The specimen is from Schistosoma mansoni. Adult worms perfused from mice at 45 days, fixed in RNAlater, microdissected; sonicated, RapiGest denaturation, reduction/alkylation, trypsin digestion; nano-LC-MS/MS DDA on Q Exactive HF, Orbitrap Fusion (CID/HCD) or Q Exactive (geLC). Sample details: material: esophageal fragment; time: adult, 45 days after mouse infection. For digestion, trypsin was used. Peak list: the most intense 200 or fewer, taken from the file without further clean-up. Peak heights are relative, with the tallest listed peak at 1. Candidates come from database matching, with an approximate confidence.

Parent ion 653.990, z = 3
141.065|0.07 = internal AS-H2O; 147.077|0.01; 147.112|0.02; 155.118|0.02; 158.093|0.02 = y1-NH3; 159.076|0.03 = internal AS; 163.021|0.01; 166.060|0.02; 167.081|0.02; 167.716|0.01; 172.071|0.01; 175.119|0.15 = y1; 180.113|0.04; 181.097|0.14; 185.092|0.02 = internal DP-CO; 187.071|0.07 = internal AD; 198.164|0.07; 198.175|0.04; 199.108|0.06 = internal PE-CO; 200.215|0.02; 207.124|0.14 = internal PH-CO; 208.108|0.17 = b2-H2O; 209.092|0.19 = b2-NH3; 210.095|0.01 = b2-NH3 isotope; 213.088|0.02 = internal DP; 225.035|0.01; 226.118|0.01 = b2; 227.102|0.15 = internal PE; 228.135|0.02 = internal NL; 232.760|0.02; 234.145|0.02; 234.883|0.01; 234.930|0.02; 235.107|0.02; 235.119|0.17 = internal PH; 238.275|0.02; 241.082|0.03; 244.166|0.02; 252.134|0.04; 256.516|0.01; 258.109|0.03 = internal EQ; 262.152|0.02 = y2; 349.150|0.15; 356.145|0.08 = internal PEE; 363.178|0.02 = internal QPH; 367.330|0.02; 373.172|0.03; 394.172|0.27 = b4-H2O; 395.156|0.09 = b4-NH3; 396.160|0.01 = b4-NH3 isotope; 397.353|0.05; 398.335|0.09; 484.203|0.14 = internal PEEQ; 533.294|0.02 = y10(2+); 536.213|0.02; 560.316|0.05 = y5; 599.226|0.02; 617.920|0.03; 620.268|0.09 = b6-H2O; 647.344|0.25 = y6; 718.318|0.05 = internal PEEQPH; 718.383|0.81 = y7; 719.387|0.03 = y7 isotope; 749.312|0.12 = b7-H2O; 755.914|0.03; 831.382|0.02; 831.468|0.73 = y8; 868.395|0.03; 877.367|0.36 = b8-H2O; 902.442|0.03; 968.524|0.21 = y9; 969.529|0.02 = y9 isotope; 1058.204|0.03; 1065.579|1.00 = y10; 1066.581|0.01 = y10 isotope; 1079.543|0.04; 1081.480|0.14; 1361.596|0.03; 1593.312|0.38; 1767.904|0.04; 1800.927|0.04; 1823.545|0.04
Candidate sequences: {"QPADPEEQPHLASANLSR": "very strong, 99%"}
Molecular formula: C82H130N26O30
Theoretical neutral mass: 1958.9446 Da
Matched intensity: 75%
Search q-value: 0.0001
From protein: Uncharacterized protein (A0A5K4FCX7)
Residues: 52-69
Organism: Schistosoma mansoni
Measured neutral mass: 1958.948 Da